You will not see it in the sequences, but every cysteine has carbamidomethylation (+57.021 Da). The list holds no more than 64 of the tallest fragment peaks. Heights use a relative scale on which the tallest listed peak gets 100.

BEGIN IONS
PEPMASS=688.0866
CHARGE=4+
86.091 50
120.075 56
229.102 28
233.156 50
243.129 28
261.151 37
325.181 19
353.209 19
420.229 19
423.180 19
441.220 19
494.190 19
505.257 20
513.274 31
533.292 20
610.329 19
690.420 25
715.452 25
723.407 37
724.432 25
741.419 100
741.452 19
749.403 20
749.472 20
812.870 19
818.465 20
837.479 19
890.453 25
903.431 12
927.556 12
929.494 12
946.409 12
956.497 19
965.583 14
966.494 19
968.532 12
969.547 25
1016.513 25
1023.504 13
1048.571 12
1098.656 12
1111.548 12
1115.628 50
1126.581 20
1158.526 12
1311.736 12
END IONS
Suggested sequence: RIQDPLIEFAQVCSSDEDILCLK
Certainty: 0.60
Competing matches: anything else, probability 0.40
Precursor neutral mass: 2748.317 Da
Fragment matches: y3 = 420.229, y7 = 890.453, b4 = 513.274, b5 = 610.329, b6 = 723.407, b6-H2O(2+) = 353.209

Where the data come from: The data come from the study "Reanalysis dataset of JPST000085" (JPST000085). Sample source (organism): Homo sapiens. Sample conditions: strain: 585A1 induced pluripotent stem cell line; material: cells. Digest: trypsin. The instrument was TripleTOF 5600.